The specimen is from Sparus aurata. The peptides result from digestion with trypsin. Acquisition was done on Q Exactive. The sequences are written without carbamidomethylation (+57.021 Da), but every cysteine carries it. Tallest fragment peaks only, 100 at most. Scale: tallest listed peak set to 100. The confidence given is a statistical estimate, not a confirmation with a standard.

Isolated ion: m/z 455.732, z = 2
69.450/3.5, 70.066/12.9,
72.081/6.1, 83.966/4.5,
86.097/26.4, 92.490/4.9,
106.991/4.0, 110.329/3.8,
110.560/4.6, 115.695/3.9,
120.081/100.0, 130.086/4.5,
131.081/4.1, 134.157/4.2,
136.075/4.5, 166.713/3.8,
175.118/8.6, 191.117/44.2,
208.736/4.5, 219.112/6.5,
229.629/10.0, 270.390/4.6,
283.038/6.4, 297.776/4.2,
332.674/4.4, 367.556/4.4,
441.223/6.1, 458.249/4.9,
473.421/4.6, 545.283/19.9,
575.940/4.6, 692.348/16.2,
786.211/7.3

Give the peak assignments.
* 175.118 = y1
* 458.249 = y3
* 545.283 = y4
* 692.348 = y5
* 219.112 = b2
* 441.223 = y3-NH3
* 191.117 = a2
* 70.066 = Imm-P
* 120.081 = Imm-F

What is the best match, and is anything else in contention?
AFFSPWR (firm)